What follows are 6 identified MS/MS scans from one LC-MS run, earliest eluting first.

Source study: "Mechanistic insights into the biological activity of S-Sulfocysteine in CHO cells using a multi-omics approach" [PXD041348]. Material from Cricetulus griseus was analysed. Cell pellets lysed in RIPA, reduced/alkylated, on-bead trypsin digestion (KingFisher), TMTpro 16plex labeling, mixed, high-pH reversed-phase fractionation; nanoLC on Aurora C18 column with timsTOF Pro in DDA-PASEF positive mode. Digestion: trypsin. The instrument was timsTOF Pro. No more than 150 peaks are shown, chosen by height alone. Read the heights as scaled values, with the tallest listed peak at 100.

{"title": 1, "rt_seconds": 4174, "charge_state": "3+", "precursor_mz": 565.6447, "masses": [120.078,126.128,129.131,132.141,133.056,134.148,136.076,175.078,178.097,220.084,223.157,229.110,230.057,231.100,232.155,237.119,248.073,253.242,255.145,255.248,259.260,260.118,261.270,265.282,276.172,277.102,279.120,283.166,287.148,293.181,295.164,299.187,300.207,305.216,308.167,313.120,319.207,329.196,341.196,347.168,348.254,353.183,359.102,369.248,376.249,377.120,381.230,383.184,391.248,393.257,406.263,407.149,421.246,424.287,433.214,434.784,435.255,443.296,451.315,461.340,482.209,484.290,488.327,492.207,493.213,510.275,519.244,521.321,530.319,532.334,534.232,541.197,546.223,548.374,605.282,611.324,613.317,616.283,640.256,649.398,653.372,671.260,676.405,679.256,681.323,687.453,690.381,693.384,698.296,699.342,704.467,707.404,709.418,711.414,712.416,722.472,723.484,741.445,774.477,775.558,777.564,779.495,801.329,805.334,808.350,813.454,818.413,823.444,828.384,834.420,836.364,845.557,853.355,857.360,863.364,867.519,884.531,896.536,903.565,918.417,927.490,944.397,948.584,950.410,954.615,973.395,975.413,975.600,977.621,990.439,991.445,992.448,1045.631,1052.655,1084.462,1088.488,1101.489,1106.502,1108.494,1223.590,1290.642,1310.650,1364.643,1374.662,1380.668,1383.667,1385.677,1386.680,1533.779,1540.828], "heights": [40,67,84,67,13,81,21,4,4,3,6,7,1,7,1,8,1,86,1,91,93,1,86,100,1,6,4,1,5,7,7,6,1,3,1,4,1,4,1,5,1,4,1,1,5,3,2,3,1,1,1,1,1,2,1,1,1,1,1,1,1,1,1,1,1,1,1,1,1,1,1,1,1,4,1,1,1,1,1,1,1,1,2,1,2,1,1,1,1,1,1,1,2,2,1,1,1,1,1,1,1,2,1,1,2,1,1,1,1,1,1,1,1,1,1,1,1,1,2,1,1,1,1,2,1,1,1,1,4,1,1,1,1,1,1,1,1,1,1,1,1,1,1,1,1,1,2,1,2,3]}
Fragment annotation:
* 451.315 = y(1)
* 548.374 = y(2)
* 704.467 = y(3)
* 699.342 = b(3)
* 828.384 = b(4)
* 991.445 = b(5)
* 687.453 = y(3)-NH3
* 613.317 = y(7)-H2O^2+
* 681.323 = b(3)-H2O
* 424.287 = a(1)
* 120.078 = imm(F)
* 136.076 = imm(Y)
* 305.216 = whole tag
* 126.128 = tag reporter
* 129.131 = tag reporter
* 132.141 = tag reporter
* 134.148 = tag reporter
* 992.448 = b(5) iso1
Plausible peptides:
1. (+304.21)-FC(+57.02)SEYRPK(+304.21) [0.90]
Modifications: a TMTpro tag on the N-terminus, carbamidomethylation on C2 and a TMTpro tag on K8; Monoisotopic mass: 1693.9107 Da

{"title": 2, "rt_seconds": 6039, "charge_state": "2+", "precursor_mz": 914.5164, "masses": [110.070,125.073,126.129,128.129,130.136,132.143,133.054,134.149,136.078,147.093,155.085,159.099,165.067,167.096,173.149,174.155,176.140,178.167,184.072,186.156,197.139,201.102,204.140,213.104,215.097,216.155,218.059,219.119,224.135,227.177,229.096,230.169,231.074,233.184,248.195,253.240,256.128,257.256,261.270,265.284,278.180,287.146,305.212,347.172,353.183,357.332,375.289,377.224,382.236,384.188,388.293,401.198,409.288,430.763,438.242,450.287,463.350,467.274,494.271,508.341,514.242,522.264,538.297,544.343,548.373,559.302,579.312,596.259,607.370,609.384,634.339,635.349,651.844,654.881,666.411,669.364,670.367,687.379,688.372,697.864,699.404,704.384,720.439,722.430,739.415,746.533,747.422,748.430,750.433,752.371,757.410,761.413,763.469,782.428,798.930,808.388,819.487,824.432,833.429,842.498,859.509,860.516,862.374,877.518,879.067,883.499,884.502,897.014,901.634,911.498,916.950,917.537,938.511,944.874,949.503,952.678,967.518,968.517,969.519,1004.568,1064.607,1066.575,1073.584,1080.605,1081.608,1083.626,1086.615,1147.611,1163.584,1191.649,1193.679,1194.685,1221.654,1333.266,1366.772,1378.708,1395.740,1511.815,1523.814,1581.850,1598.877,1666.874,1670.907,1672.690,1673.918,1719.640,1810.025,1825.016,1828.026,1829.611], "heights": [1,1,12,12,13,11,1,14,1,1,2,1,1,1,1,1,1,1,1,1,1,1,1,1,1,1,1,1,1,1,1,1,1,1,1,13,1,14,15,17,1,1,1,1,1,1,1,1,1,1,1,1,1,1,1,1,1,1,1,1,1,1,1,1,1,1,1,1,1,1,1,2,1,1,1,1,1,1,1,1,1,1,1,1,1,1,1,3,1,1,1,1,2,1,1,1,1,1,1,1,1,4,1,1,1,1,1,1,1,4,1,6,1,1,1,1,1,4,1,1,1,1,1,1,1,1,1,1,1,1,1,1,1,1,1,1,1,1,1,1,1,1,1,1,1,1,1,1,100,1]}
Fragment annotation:
* 508.341 = y(2)
* 609.384 = y(3)
* 666.411 = y(4)
* 763.469 = y(5)
* 860.516 = y(6)
* 430.763 = y(6)^2+
* 917.537 = y(7)
* 1080.605 = y(8)
* 1193.679 = y(9)
* 522.264 = b(2)
* 635.349 = b(3)
* 748.430 = b(4)
* 911.498 = b(5)
* 968.517 = b(6)
* 842.498 = y(6)-H2O
* 494.271 = a(2)
* 720.439 = a(4)
* 883.499 = a(5)
* 1828.026 = prec
* 136.078 = imm(Y)
* 305.212 = whole tag
* 126.129 = tag reporter
* 128.129 = tag reporter
* 130.136 = tag reporter
* 132.143 = tag reporter
* 134.149 = tag reporter
* 884.502 = a(5) iso1
* 969.519 = b(6) iso1
* 1081.608 = y(8) iso1
Plausible peptides:
1. (+304.21)-GC(+57.02)LLYGPPGTGK(+304.21) [0.90]
Modifications: a TMTpro tag on the N-terminus, carbamidomethylation on C2 and a TMTpro tag on K12; Monoisotopic mass: 1827.0210 Da

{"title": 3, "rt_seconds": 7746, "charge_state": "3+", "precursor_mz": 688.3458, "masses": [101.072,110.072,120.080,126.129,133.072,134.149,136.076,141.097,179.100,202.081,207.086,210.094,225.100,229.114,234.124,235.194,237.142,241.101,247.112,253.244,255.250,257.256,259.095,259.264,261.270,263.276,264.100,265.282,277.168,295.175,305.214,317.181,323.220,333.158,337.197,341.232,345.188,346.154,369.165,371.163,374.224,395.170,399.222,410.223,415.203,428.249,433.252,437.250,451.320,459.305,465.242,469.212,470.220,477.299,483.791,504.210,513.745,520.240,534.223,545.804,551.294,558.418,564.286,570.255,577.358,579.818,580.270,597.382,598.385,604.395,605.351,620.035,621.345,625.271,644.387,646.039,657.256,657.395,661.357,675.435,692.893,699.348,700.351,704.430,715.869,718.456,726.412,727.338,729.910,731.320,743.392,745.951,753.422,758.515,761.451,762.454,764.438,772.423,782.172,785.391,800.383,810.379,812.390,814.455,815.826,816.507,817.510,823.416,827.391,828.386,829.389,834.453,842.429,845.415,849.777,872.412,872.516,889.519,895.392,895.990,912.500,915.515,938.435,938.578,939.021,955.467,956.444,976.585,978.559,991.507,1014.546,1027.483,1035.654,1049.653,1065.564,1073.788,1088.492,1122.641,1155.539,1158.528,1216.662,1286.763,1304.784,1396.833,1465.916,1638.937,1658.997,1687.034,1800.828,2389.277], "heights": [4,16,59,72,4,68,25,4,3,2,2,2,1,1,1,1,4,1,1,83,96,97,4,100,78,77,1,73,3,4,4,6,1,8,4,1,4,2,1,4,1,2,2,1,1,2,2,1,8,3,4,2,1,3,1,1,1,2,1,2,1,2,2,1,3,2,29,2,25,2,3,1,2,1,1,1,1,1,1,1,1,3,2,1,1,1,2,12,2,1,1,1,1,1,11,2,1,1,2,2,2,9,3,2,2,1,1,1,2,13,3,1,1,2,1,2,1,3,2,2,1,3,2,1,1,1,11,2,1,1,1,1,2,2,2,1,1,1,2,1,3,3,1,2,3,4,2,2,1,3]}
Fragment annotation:
* 451.320 = y(1)
* 598.385 = y(2)
* 761.451 = y(3)
* 889.519 = y(4)
* 465.242 = b(1)
* 580.270 = b(2)
* 727.338 = b(3)
* 828.386 = b(4)
* 956.444 = b(5)
* 810.379 = b(4)-H2O
* 938.435 = b(5)-H2O
* 437.250 = a(1)
* 699.348 = a(3)
* 101.072 = imm(Q)
* 120.080 = imm(F)
* 136.076 = imm(Y)
* 305.214 = whole tag
* 126.129 = tag reporter
* 134.149 = tag reporter
* 700.351 = a(3) iso1
* 762.454 = y(3) iso1
* 829.389 = b(4) iso1
Plausible peptides:
1. (+304.21)-C(+57.02)DFTQMSQYFK(+304.21) [0.99]
Modifications: a TMTpro tag on the N-terminus, carbamidomethylation on C1 and a TMTpro tag on K11; Monoisotopic mass: 2062.0149 Da

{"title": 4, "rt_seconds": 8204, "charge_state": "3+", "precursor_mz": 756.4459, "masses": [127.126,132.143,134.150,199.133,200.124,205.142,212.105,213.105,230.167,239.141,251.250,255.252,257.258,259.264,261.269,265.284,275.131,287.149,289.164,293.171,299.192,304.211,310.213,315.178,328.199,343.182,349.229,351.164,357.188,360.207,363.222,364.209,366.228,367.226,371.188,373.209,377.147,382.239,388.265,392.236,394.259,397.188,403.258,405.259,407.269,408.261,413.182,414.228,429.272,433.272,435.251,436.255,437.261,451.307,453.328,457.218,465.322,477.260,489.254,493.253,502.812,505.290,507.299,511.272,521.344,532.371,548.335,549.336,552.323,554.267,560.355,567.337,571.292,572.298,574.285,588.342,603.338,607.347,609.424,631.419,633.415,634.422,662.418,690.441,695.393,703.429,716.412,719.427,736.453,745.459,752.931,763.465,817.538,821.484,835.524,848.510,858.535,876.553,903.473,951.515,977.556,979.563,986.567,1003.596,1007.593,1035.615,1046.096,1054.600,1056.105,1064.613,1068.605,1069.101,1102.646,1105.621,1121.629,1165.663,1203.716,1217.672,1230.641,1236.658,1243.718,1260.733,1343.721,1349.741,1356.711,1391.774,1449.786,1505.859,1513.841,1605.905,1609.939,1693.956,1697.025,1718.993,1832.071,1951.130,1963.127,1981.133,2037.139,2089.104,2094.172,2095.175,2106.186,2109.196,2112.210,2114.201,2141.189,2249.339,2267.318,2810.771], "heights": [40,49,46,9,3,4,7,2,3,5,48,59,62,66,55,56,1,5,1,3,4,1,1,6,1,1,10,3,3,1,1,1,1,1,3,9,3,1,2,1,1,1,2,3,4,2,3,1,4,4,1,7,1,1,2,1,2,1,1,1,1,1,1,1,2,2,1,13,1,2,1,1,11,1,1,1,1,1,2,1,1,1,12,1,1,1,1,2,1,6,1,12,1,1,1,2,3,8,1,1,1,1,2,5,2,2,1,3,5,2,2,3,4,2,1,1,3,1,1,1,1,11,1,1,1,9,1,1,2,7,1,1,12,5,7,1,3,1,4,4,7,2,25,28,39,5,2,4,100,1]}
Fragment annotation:
* 289.164 = y(2)
* 571.292 = y(5)
* 1003.596 = y(6)
* 1203.716 = y(8)
* 1260.733 = y(9)
* 1391.774 = y(10)
* 752.931 = y(11)^2+
* 1605.905 = y(12)
* 1718.993 = y(13)
* 1832.071 = y(14)
* 436.255 = b(1)
* 549.336 = b(2)
* 662.418 = b(3)
* 763.465 = b(4)
* 876.553 = b(5)
* 1007.593 = b(6)
* 1064.613 = b(7)
* 1165.663 = b(8)
* 1697.025 = b(10)
* 457.218 = y(4)-NH3
* 554.267 = y(5)-NH3
* 986.567 = y(6)-NH3
* 745.459 = b(4)-H2O
* 858.535 = b(5)-H2O
* 408.261 = a(1)
* 521.344 = a(2)
* 2267.318 = prec
* 127.126 = tag reporter
* 132.143 = tag reporter
* 134.150 = tag reporter
* 437.261 = b(1) iso1
* 572.298 = y(5) iso1
Plausible peptides:
1. (+304.21)-MLITIMGTVK(+304.21)PNANR [0.99]
Modifications: a TMTpro tag on the N-terminus and a TMTpro tag on K10; Monoisotopic mass: 2266.3151 Da; Protein's organism: Cricetulus griseus

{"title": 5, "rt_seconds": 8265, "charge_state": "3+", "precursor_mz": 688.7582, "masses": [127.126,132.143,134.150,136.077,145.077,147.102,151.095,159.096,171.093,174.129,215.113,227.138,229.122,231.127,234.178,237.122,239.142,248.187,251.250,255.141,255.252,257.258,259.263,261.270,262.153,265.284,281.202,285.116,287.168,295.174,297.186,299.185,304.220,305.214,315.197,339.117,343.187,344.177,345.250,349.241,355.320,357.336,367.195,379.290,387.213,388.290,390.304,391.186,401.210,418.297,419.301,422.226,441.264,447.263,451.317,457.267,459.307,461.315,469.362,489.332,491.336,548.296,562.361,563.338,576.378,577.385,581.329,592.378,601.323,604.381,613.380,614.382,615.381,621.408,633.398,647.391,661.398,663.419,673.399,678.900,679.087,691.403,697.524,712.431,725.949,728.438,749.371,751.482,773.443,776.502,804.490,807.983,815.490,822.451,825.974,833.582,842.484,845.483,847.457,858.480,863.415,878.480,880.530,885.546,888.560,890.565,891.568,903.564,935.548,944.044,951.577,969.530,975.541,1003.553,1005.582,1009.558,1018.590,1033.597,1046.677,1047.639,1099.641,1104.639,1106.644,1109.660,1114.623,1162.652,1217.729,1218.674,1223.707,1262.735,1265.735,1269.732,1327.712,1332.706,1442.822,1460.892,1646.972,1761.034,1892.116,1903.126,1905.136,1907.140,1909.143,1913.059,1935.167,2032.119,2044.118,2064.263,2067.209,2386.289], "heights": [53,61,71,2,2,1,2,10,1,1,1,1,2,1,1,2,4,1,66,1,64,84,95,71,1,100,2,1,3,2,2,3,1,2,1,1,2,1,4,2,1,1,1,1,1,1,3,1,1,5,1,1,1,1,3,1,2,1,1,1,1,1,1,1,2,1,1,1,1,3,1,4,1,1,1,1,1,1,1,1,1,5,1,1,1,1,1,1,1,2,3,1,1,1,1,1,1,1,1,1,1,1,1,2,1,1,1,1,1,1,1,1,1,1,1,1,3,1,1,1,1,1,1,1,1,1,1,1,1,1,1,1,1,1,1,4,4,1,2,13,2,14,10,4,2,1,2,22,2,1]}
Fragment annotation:
* 451.317 = y(1)
* 614.382 = y(2)
* 1046.677 = y(3)
* 1460.892 = y(7)
* 1646.972 = y(8)
* 418.297 = b(1)
* 604.381 = b(2)
* 691.403 = b(3)
* 804.490 = b(4)
* 903.564 = b(5)
* 1018.590 = b(6)
* 725.949 = b(7)^2+
* 299.185 = y(2)-NH3^2+
* 673.399 = b(3)-H2O
* 885.546 = b(5)-H2O
* 390.304 = a(1)
* 576.378 = a(2)
* 663.419 = a(3)
* 2064.263 = prec
* 136.077 = imm(Y)
* 305.214 = whole tag
* 127.126 = tag reporter
* 132.143 = tag reporter
* 134.150 = tag reporter
* 419.301 = b(1) iso1
* 577.385 = a(2) iso1
* 615.381 = y(2) iso1
Plausible peptides:
1. (+304.21)-LWSIVDK(+304.21)YK(+304.21) [0.90]
Modifications: a TMTpro tag on the N-terminus, a TMTpro tag on K7 and a TMTpro tag on K9; Monoisotopic mass: 2063.2601 Da

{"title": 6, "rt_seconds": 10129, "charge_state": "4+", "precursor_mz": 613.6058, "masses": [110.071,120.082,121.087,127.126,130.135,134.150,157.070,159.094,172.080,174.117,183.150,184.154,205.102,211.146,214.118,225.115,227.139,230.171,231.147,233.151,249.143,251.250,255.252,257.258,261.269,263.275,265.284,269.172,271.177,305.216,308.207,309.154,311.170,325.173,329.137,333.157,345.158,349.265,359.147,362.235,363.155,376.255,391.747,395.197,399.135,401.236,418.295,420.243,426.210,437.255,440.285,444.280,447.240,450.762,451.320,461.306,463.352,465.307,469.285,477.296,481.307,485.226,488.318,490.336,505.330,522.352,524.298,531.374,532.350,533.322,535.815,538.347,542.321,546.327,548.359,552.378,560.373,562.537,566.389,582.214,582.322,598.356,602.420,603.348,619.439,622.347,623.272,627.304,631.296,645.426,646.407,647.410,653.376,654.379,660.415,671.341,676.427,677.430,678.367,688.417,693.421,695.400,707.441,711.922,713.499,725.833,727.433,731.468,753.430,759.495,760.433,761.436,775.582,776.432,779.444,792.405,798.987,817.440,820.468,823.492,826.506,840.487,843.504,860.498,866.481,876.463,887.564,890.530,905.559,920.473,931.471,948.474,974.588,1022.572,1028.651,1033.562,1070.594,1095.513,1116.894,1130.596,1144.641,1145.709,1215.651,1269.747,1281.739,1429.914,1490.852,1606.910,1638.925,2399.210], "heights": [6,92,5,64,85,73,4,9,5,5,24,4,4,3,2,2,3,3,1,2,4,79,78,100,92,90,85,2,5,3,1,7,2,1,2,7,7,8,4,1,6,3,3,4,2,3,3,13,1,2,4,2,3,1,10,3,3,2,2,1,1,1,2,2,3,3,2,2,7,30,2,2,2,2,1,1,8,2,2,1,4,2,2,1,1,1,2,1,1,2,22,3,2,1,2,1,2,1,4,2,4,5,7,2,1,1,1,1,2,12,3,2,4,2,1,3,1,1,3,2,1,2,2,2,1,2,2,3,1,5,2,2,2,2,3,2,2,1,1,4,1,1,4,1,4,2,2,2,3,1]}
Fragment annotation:
* 451.320 = y(1)
* 522.352 = y(2)
* 693.421 = y(4)
* 840.487 = y(5)
* 420.243 = b(1)
* 533.322 = b(2)
* 646.407 = b(3)
* 759.495 = b(4)
* 887.564 = b(5)
* 974.588 = b(6)
* 1022.572 = y(7)-H2O
* 1281.739 = b(9)-NH3
* 505.330 = a(2)
* 120.082 = imm(F)
* 305.216 = whole tag
* 127.126 = tag reporter
* 130.135 = tag reporter
* 134.150 = tag reporter
* 121.087 = imm(F) iso1
* 647.410 = b(3) iso1
Plausible peptides:
1. (+304.21)-DIILQSNPLLEAFGNAK(+304.21) [0.99]
Modifications: a TMTpro tag on the N-terminus and a TMTpro tag on K17; Monoisotopic mass: 2450.4030 Da